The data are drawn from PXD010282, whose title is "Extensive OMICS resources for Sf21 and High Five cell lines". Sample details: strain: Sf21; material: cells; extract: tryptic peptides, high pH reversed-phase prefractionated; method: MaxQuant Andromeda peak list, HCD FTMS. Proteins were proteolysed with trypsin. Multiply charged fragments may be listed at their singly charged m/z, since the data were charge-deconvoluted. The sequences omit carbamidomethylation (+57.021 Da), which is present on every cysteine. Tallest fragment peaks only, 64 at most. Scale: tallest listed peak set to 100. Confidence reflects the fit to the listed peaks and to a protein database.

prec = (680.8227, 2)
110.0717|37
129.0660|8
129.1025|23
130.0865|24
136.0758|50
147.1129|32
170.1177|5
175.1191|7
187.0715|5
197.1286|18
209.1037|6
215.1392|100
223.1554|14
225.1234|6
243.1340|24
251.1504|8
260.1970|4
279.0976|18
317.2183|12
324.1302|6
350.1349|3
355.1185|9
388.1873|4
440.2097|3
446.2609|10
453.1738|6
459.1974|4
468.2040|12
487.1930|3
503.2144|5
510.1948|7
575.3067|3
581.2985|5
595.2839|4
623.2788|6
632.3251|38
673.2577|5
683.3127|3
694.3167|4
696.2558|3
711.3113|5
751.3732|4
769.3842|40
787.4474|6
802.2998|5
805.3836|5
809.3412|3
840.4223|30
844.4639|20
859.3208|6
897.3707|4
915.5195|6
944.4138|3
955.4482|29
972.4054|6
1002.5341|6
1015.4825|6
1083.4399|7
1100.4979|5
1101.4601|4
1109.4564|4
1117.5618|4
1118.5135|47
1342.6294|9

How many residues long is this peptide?
Length: 12 residues.

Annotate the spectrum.
y1 147.1129, y2 260.1970, y3 317.2183, y4 446.2609, y5 575.3067, y6 632.3251, y7 769.3842, y8 840.4223, y9 955.4482, y10 1118.5135, b2 243.1340, y1-H2O 129.1025, y1-NH3 130.0865, y7-H2O 751.3732, y10-H2O 1100.4979, b2-H2O 225.1234, b3-H2O 388.1873, b4-H2O 503.2144, b6-H2O 711.3113, b8-H2O 897.3707, b10-H2O 1083.4399, a2 215.1392, int DA 187.0715, int AH 209.1037, int YD 279.0976, int DAH 324.1302, int YDA 350.1349, int HGEE 453.1738, int YDAH 487.1930, H immonium 110.0717, Y immonium 136.0758

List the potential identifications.
EIYDAHGEEGLK
Certainty: confident
Not ruled out: none

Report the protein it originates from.
DnaJ protein homolog 1 (LOC118273879, A0A9R0DB93, Spodoptera frugiperda), residues 62 to 73 (not unique: other genes encoding it, 2).

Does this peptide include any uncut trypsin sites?
No missed cleavages.

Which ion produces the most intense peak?
The peak at m/z 215.1392 is a2: the first 2 residues (EI), charge 1+, minus CO.